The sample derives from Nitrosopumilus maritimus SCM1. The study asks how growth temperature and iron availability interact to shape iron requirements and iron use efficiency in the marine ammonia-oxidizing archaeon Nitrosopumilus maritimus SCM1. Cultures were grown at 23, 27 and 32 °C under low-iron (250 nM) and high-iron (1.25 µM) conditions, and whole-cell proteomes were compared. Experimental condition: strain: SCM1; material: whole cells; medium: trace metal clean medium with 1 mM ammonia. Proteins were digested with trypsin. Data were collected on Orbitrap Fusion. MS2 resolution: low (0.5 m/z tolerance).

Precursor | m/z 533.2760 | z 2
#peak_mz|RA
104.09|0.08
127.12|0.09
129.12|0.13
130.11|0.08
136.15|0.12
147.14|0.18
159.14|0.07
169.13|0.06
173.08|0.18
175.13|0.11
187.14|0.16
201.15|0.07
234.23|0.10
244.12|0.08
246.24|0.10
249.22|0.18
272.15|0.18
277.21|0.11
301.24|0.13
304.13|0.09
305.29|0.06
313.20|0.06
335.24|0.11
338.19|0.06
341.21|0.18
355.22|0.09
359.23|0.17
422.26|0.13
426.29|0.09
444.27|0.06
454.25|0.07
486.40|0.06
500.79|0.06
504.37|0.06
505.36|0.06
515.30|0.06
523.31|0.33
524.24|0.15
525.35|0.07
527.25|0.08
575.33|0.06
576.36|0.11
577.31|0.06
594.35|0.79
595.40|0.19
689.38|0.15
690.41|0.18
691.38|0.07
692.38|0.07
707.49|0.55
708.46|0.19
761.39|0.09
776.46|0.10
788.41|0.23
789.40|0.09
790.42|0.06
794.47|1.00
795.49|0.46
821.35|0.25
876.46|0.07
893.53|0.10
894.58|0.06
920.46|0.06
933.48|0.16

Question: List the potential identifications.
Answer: GDVSLATSTSK (prob. 99%)

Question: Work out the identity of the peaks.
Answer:
- y1-18, 129.12
- y1, 147.14
- b2, 173.08
- y2, 234.23
- a3, 244.12
- b3, 272.15
- y3, 335.24
- b4-18, 341.21
- b4, 359.23
- y4, 422.26
- a5, 444.27
- b5-18, 454.25
- y5-18, 505.36
- a6, 515.30
- y5, 523.31
- y6-18, 576.36
- y6, 594.35
- y6 M+1, 595.40
- y7-18, 689.38
- y7-17, 690.41
- y7-17 M+1, 691.38
- y7, 707.49
- y7 M+1, 708.46
- y8-18, 776.46
- y8, 794.47
- y8 M+1, 795.49
- y9-17, 876.46
- y9, 893.53
- y9 M+1, 894.58

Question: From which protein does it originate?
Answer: Leucine--tRNA ligase (leuS, A9A564), residues 546 to 556.

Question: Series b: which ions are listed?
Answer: b2, b3 and b4.